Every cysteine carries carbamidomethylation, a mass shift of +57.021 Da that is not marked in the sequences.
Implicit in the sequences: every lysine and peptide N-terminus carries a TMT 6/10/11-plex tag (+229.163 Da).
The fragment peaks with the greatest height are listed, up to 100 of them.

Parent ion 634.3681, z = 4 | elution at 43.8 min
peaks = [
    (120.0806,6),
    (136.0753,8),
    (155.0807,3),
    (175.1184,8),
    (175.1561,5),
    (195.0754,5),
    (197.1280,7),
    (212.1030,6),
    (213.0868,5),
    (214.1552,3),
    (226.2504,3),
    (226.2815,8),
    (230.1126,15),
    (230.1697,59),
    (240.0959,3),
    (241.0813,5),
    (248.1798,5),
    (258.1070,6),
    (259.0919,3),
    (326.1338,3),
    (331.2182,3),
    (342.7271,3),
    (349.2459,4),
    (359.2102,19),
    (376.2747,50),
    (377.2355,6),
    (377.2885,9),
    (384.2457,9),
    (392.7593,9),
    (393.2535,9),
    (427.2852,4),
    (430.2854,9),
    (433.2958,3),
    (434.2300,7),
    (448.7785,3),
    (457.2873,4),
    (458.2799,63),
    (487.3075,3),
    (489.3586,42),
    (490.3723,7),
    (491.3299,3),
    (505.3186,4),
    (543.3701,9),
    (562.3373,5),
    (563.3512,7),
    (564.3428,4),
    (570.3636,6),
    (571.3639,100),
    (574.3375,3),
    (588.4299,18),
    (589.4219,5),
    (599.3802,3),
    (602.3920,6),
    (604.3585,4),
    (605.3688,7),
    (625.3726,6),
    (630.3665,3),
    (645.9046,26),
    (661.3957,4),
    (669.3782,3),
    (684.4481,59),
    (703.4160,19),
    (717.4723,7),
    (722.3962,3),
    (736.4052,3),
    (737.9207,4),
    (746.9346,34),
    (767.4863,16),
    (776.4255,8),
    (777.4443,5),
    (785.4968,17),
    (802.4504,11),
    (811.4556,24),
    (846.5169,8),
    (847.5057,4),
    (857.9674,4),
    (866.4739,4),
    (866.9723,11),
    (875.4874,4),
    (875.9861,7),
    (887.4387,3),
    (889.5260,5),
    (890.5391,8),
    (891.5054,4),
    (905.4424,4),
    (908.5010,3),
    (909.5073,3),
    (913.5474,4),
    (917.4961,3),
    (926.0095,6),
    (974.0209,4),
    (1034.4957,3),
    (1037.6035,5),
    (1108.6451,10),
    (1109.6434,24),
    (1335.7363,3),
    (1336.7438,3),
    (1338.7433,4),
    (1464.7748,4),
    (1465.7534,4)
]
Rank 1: EVILTQESDSKEEVIK
Estimated probability: 99%
Alternatives: -
PTMs: only the fixed ones
Formula: C103[13C]12H195N22[15N]3O37
Theoretical neutral mass: 2533.4459 Da
Mass error: -1.0 ppm
Backbone bonds with an ion: 15 of 15
From protein: TBC1 domain family member 23 (TBC1D23, Q9NUY8)
Position in protein: 243-258
Residues whose order the peaks leave open: none
Peaks accounted for:
y1+ 376.2747
y2+ 489.3586
y3+ 588.4299
y4+ 717.4723
y5+ 846.5169
y6++ 602.3920
y7++ 645.9046
y8++ 703.4160
y9++ 746.9346
y10++ 811.4556
y11++ 875.4874
y12++ 926.0095
b1+ 359.2102
b2+ 458.2799
b3+ 571.3639
b4+ 684.4481
b5+ 785.4968
b6+ 913.5474
b12++ 909.5073
b13++ 974.0209
y9-H2O++ 737.9207
y10-H2O++ 802.4504
y11-H2O++ 866.4739
y11-NH3++ 866.9723
y12-NH3++ 917.4961
b5-H2O+ 767.4863
a1+ 331.2182
a2+ 430.2854
a3+ 543.3701
internal TQ-H2O 212.1030
internal TQ 230.1126
internal QE-H2O 240.0959
internal EE-H2O 241.0813
internal QE 258.1070
internal EE 259.0919
internal KE 487.3075
internal SKE 574.3375
whole tag 230.1697
y11++ M+1 875.9861

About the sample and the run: Organism(s): Homo sapiens. The sample: strain: SaOS-2; material: osteosarcoma cells; tmt mix: MST4 overexpression and empty vector control, three replicates each. The digest was prepared with trypsin. MS/MS on Orbitrap Fusion, fragmentation by HCD.